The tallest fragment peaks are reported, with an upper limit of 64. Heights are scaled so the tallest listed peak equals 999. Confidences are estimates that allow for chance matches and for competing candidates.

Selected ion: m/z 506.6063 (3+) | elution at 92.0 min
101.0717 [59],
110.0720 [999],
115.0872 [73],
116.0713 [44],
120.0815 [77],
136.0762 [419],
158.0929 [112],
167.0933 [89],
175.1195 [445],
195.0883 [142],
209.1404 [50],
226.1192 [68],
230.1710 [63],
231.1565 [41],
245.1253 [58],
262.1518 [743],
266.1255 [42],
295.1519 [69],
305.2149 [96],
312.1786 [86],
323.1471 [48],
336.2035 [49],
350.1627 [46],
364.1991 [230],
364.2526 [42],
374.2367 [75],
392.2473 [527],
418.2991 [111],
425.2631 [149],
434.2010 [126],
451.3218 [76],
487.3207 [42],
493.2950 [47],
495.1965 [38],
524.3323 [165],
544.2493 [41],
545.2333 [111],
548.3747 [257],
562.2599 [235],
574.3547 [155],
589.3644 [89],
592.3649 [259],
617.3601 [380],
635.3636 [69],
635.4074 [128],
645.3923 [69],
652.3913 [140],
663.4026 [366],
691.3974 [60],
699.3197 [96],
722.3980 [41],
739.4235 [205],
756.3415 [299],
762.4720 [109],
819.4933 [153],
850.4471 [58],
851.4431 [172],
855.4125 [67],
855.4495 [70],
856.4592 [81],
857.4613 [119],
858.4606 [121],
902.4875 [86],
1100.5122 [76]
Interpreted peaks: 175.1195 = y1, 262.1518 = y2, 434.2010 = y4, 562.2599 = y5, 699.3197 = y6, 350.1627 = y6^2+, 756.3415 = y7, 855.4125 = y8, 1100.5122 = y11, 418.2991 = b1, 592.3649 = b3, 663.4026 = b4, 762.4720 = b5, 819.4933 = b6, 158.0929 = y1-17, 245.1253 = y2-17, 544.2493 = y5-18, 545.2333 = y5-17, 487.3207 = b2-18, 574.3547 = b3-18, 645.3923 = b4-18, 635.4074 = a4, 167.0933 = internal GH-28, 195.0883 = internal GH, 266.1255 = internal HQ, 323.1471 = internal GHQ, 101.0717 = Q immonium, 110.0720 = H immonium, 305.2149 = cleaved tag
First choice: [+304.2071]-LSSAVGHQGDSR
Probability correct: 0.99
Intensity explained: 55%; Cleavages seen: 9 of 11; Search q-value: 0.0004; Source protein: ATP-binding cassette sub-family A member 6 (Abca6, Q8K441); Measured neutral mass: 1516.797 Da
Likely interfering peptide: [+304.2071]-SPQYSQVIHR, 3+, precursor 506.95. Ions: 312.1786 = y2, 425.2631 = y3, 524.3323 = y4, 617.3601 = b3, 652.3913 = y5, 739.4235 = y6, 902.4875 = y7

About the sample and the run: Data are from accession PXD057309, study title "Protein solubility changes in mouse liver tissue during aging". The biological source of the sample is Mus musculus. The digest was prepared with trypsin. These are HCD spectra acquired on Orbitrap Exploris 480.